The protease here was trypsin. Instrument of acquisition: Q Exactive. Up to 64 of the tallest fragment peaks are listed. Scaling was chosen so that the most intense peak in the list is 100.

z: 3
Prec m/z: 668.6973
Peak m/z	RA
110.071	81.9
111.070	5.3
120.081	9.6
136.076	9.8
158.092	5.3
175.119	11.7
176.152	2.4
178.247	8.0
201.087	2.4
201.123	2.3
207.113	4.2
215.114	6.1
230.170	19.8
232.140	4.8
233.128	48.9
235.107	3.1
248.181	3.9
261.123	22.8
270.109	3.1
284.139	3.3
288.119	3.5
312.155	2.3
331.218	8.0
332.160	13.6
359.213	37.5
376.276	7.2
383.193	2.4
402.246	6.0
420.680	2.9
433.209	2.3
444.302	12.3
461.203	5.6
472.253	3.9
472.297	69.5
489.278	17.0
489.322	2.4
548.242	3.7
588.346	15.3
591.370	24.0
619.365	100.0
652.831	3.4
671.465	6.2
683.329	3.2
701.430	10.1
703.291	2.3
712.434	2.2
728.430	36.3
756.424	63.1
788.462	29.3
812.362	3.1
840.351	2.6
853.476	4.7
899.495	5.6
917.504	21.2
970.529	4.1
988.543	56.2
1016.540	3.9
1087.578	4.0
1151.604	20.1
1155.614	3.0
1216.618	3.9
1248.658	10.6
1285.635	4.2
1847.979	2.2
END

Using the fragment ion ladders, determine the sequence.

Taking the precursor at m/z 668.6973 with its charge of 3+, we get a neutral mass of 2003.070 Da.

Reading the y ions from the C-terminus, with water plus a proton (19.018) as the start:
y1 175.119: +156.101 = R
y2 232.140: +57.021 = G
y4 402.246: +170.106 = a gap, perhaps A + V, or G + L/I
y5 489.278: +87.032 = S
y6 588.346: +99.068 = V
y7 701.430: +113.084 = L/I
y8 788.462: +87.032 = S
y9 917.504: +129.042 = E
y10 988.543: +71.039 = A
y11 1151.604: +163.061 = Y
y12 1248.658: +97.054 = P
Taking the last y ion from MH+ leaves 755.42 = a gap of unknown composition

Reading from the N-terminal end, the b series starts at a proton (1.007):
b1 359.213: +358.206 = E with the terminal +229.16
b2 472.297: +113.084 = L/I
b3 619.365: +147.068 = F
b4 756.424: +137.059 = H
b5 853.476: +97.052 = P
b6 1016.540: +163.064 = Y
b7 1087.578: +71.038 = A
b8 1216.618: +129.040 = E

Putting the steps together: [TMT6plex]-ELFHPYAESLVS<gap 170.106>GR. This is not a full sequence. L stands for leucine or isoleucine, which have the same mass.

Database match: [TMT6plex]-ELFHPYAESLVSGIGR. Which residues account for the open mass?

170.106: GI, 170.106 by calculation
Whole peptide: calculated 2003.068 Da, measured 2003.070.

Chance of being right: 0.99
Peak annotations: 110.071 imm H, 120.081 imm F, 136.076 imm Y, 158.092 y1-NH3, 175.119 y1, 201.087 AE internal, 201.123 SL internal, 207.113 YA-CO internal, 215.114 y2-NH3, 230.170 tag ion, 232.140 y2, 233.128 PY-CO internal, 235.107 YA internal, 261.123 PY internal, 270.109 AES-H2O internal, 288.119 AES internal, 331.218 a1, 332.160 PYA internal, 359.213 b1, 402.246 y4, 444.302 a2, 461.203 PYAE internal, 472.253 y5-NH3, 472.297 b2, 489.278 y5, 588.346 y6, 591.370 a3, 619.365 b3, 701.430 y7, 728.430 a4, 756.424 b4, 788.462 y8, 853.476 b5, 899.495 y9-H2O, 917.504 y9, 970.529 y10-H2O, 988.543 y10, 1016.540 b6, 1087.578 b7, 1151.604 y11, 1216.618 b8, 1248.658 y12, 1285.635 b9-H2O